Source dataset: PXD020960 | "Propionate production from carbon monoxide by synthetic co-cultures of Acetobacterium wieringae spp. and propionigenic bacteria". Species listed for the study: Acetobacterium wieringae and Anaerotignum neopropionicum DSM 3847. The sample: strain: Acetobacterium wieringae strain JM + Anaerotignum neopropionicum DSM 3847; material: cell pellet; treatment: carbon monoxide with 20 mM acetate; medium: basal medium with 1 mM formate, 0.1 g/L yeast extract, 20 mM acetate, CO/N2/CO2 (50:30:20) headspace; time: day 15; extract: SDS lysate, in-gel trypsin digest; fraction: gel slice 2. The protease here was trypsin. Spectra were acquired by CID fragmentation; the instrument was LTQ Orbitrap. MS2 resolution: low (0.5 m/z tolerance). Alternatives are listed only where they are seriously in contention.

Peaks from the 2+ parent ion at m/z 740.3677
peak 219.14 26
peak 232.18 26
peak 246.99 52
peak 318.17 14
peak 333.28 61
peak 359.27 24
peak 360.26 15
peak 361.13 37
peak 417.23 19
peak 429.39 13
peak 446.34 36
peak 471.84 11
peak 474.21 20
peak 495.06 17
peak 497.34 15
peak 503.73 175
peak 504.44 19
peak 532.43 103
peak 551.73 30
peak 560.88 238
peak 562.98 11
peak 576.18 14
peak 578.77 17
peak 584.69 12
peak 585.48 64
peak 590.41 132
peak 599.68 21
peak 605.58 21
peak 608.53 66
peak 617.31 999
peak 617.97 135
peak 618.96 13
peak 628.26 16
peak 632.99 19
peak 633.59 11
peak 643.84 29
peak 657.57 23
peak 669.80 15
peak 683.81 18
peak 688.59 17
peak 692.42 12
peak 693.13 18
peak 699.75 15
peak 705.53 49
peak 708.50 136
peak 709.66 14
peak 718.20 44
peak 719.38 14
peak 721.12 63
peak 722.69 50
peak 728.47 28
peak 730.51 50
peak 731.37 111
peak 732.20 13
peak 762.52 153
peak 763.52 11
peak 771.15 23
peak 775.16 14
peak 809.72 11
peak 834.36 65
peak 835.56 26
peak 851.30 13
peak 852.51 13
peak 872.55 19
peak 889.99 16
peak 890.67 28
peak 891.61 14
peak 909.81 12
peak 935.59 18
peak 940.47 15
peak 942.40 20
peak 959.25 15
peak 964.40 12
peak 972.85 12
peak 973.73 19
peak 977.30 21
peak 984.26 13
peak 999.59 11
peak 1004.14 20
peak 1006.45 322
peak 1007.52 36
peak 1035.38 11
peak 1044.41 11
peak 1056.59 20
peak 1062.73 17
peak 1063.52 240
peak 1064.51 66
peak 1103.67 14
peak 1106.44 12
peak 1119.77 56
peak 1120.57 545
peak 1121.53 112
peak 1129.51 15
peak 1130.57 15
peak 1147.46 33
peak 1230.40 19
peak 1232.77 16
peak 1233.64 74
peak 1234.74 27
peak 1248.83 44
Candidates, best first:
1. FVIGGPM[+15.9949]GDSGLTGR | 0.99
Theoretical neutral mass: 1478.7188 Da | Explained intensity: 66% | Bonds covered: 9 of 14 | Organism: Anaerotignum neopropionicum | Measured neutral mass: 1478.721 Da | Order not shown by the fragments: F1-V2, P6-M7, S10-L12, G14-R15
Peak assignments:
* 219.14 = a2
* 232.18 = y2
* 333.28 = y3
* 474.21 = b5
* 503.73 = y10^2
* 532.43 = y11^2
* 560.88 = y12^2
* 590.41 = y6
* 617.31 = y13^2
* 705.53 = y7
* 731.37 = prec-18^2
* 762.52 = y8
* 763.52 = y8 isotope
* 890.67 = b9
* 891.61 = b9 isotope
* 1006.45 = y10
* 1007.52 = y10 isotope
* 1063.52 = y11
* 1064.51 = y11 isotope
* 1120.57 = y12
* 1121.53 = y12 isotope
* 1147.46 = b12
* 1233.64 = y13
* 1234.74 = y13 isotope
* 1248.83 = b13